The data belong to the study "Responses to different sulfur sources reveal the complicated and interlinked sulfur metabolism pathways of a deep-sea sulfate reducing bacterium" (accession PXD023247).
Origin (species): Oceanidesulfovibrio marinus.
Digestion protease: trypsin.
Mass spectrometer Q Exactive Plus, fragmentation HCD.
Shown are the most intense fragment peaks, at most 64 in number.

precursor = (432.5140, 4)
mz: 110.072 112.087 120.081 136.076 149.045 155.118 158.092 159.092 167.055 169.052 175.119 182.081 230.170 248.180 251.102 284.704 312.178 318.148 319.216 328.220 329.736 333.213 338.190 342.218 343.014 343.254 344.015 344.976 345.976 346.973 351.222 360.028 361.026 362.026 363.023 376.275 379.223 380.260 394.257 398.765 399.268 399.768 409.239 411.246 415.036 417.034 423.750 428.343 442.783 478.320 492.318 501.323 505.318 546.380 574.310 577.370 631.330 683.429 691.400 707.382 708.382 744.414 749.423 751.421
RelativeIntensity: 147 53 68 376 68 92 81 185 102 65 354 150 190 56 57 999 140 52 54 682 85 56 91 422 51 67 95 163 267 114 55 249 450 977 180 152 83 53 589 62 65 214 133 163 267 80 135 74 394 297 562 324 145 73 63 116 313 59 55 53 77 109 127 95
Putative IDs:
1) (+229.16)-K(+229.16)AEPVLGYVHR (confident, 99%)
Chemical formula: C74[13C]8H133N19[15N]2O19
Calculated monoisotopic mass: 1726.0296 Da
Precursor error: -1.5 ppm
Explained intensity: 31%
Bond coverage: 9 of 10
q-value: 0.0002
Order not shown by the fragments: K1-A2
What each peak is: 110.072 immonium H, 112.087 immonium R-NH3, 136.076 immonium Y, 158.092 y1-NH3, 175.119 y1, 230.170 cleaved tag, 312.178 y2, 329.736 b2^2+, 394.257 b3^2+, 411.246 y3, 442.783 b4^2+, 492.318 b5^2+, 574.310 y4, 577.370 b7^2+, 631.330 y5, 744.414 y6